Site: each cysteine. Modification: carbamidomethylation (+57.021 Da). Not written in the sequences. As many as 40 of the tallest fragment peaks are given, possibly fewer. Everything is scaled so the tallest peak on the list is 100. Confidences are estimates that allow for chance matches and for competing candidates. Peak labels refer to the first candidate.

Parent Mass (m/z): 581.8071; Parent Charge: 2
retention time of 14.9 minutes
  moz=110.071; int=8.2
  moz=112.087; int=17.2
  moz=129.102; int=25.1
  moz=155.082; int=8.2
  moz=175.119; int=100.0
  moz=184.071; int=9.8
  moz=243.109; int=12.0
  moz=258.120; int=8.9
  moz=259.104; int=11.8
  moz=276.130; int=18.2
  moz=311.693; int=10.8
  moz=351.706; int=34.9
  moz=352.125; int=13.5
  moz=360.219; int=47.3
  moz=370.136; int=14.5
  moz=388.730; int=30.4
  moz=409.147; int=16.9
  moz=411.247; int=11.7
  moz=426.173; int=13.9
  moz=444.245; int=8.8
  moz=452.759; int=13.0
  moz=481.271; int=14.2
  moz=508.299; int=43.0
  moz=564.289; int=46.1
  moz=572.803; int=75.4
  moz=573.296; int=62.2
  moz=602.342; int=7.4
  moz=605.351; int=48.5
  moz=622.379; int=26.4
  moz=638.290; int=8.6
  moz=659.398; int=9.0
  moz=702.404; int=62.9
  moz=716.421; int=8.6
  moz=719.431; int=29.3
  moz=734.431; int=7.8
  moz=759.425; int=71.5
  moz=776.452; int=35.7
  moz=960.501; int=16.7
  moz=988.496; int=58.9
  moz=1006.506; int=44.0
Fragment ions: 175.119 -> y1; 622.379 -> y5; 719.431 -> y6; 360.219 -> y6^2; 776.452 -> y7; 388.730 -> y7^2; 452.759 -> y8^2; 481.271 -> y9^2; 259.104 -> b4; 638.290 -> b8; 988.496 -> b11; 411.247 -> y3-NH3; 508.299 -> y4-NH3; 605.351 -> y5-NH3; 702.404 -> y6-NH3; 351.706 -> y6-NH3^2; 759.425 -> y7-NH3; 444.245 -> y8-NH3^2; 184.071 -> b3-H2O; 370.136 -> b5-NH3; 426.173 -> b6-H2O; 960.501 -> a11; 572.803 -> precursor-H2O^2; 573.296 -> precursor-NH3^2; 155.082 -> int. GP; 243.109 -> int. GGQ; 112.087 -> imm(R-NH3)
Peptide: GSGGQGPPPPRR
Confidence: 0.99
Mods: none | Chemical formula: C48H79N19O15 | Precursor error: -0.6 ppm | Intensity explained: 80% | Bonds covered: 7 of 11 | Protein match: Protein PRRC2A (PRRC2A, P48634) | Location: 907-918 | Neutral mass: 1161.600 Da | Peptide ends: one end was not made by the enzyme | Order not shown by the fragments: G1-G3, P9-R11

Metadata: The sample analysed here came from Homo sapiens. For digestion, trypsin was used. Method used for fragmentation: HCD.